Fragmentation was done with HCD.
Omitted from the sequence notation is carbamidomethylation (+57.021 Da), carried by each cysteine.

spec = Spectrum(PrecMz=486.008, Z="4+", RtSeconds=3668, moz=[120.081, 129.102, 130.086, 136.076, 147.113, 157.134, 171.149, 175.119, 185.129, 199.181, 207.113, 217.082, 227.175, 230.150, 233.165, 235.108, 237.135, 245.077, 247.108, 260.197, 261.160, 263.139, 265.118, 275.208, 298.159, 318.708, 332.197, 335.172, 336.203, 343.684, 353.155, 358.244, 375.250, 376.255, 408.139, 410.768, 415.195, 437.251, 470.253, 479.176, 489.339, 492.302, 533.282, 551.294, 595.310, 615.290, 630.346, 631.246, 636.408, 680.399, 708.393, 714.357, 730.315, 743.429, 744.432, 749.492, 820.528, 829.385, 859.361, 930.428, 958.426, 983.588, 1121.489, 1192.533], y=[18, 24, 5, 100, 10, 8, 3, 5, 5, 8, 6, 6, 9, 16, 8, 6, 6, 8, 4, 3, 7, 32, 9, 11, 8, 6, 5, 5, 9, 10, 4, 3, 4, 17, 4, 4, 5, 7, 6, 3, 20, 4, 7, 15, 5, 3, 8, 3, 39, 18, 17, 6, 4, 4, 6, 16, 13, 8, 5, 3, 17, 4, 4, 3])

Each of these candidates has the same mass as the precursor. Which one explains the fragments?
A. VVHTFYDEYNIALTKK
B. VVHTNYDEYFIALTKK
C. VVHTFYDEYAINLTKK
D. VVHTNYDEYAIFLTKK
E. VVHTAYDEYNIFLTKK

Answer: D (VVHTNYDEYAIFLTKK). Matched b and y ions per candidate: 6 for A, 16 for B, 6 for C, 21 for D and 11 for E.

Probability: 99%
Annotated peaks:
m/z 120.08: imm(F)
m/z 129.10: y1-H2O
m/z 130.09: y1-NH3
m/z 136.08: imm(Y)
m/z 147.11: y1
m/z 157.13: int(AI-CO)
m/z 171.15: a2
m/z 185.13: int(AI)
m/z 207.11: int(YA-CO)
m/z 217.08: int(DE-CO)
m/z 230.15: int(TK)
m/z 233.17: int(IF-CO)
m/z 235.11: int(YA)
m/z 237.14: int(VH)
m/z 245.08: int(DE)
m/z 261.16: int(IF)
m/z 275.21: y2
m/z 318.71: y5^2+
m/z 332.20: int(AIF)
m/z 336.20: b3
m/z 353.16: int(HTN)
m/z 358.24: y3-H2O
m/z 375.25: y6^2+
m/z 376.26: y3
m/z 408.14: int(YDE)
m/z 410.77: y7^2+
m/z 415.20: b7^2+
m/z 437.25: b4
m/z 479.18: int(DEYA)
m/z 489.34: y4
m/z 492.30: y8^2+
m/z 533.28: b5-H2O
m/z 551.29: b5
m/z 636.41: y5
m/z 714.36: b6
m/z 749.49: y6
m/z 820.53: y7
m/z 829.39: b7
m/z 930.43: a8
m/z 958.43: b8
m/z 983.59: y8
m/z 1121.49: b9
m/z 1192.53: b10